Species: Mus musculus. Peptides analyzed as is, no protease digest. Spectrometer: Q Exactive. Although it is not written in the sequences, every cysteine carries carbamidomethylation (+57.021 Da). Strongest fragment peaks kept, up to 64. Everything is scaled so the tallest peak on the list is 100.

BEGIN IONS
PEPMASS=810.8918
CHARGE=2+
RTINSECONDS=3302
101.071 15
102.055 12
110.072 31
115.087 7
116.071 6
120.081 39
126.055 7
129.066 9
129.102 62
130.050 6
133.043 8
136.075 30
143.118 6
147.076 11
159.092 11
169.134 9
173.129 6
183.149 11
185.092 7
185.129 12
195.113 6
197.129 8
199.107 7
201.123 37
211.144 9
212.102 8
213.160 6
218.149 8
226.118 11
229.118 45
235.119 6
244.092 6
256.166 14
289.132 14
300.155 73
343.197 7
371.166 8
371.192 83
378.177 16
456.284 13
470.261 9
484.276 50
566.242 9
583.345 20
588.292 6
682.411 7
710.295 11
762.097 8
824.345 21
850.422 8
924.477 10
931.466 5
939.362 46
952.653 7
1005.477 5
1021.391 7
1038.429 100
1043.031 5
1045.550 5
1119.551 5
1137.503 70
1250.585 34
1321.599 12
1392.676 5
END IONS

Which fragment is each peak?
218.149: y2 +KA, 378.177: y3 +C, 566.242: y5 +GM, 710.295: y7 +GS, 824.345: y8 +N, 939.362: y9 +D, 1038.429: y10 +V, 1137.503: y11 +V, 1250.585: y12 +L, 229.118: b2 +DI, 300.155: b3 +A, 371.192: b4 +A, 484.276: b5 +L, 583.345: b6 +V, 682.411: b7 +V, 201.123: a2, 343.197: a4, 456.284: a5, 185.129: internal IA, 213.160: internal LV, 256.166: internal IAA, 289.132: internal CK, 133.043: imm C(cam)

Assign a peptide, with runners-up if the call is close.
{"DIAALVVDNGSGMCKA": "99%"}

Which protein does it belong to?
Actin, cytoplasmic 1 (Actb, P60710), residues 4 to 19.

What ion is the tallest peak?
m/z 1038.429 is assigned as y10, that is, the last 10 residues (VDNGSGMCKA), charge 1+.

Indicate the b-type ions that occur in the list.
b2, b3, b4, b5, b6 and b7.